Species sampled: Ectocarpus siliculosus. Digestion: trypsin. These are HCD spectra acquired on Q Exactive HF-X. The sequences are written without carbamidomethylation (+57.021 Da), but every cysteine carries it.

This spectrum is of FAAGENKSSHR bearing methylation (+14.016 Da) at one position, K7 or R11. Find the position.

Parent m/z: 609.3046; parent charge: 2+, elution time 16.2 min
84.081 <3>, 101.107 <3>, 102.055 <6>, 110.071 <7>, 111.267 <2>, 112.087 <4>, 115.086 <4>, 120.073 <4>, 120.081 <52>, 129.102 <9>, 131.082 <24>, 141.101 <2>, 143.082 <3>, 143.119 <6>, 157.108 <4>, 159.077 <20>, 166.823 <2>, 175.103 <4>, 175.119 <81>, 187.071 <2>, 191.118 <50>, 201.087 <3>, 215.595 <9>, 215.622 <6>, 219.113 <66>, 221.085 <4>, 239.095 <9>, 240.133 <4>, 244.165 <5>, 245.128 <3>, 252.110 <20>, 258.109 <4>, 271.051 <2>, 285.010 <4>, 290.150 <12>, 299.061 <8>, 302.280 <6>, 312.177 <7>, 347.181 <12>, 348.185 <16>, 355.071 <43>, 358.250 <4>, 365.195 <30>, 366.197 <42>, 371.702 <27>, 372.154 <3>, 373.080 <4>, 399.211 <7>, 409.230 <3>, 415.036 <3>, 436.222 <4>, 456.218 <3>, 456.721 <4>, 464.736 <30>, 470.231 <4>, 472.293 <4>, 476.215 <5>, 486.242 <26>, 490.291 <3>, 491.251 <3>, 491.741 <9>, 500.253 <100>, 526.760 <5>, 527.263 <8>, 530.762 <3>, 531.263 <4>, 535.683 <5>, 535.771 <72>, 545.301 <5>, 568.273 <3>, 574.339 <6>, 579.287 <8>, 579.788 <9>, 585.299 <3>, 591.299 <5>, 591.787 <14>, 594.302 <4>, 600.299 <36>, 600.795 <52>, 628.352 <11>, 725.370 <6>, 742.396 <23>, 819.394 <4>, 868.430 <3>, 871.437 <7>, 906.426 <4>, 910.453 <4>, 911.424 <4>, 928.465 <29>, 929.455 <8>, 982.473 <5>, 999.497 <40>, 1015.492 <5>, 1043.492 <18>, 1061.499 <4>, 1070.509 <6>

For y1 at 175.119, y4 at 486.242 and b10 at 1043.492, K7 gives a match and placement on R11 gives none. The modification is placed on K7, which gives FAAGENK(me)SSHR.

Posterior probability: 99%
Assignments: 102.06 [imm(E)]; 110.07 [imm(H)]; 112.09 [imm(R-NH3)]; 115.09 [AA-CO internal]; 120.08 [imm(F)]; 143.08 [AA internal]; 157.11 [y1-H2O]; 159.08 [GE-CO internal]; 175.12 [y1]; 187.07 [GE internal]; 191.12 [a2]; 219.11 [b2]; 258.11 [AGE internal]; 290.15 [b3]; 312.18 [y2]; 371.70 [y6²⁺]; 372.15 [AGEN internal]; 399.21 [y3]; 436.22 [y7²⁺]; 456.22 [y8-NH3²⁺]; 464.74 [y8²⁺]; 476.22 [b5]; 486.24 [y4]; 491.25 [y9-H2O²⁺]; 491.74 [y9-NH3²⁺]; 500.25 [y9²⁺]; 526.76 [y10-H2O²⁺]; 527.26 [y10-NH3²⁺]; 535.77 [y10²⁺]; 600.30 [precursor-H2O²⁺]; 600.80 [precursor-NH3²⁺]; 628.35 [y5]; 725.37 [y6-NH3]; 742.40 [y6]; 819.39 [b8]; 871.44 [y7]; 906.43 [b9]; 910.45 [y8-H2O]; 928.47 [y8]; 982.47 [y9-NH3]; 999.50 [y9]; 1015.49 [a10]; 1043.49 [b10]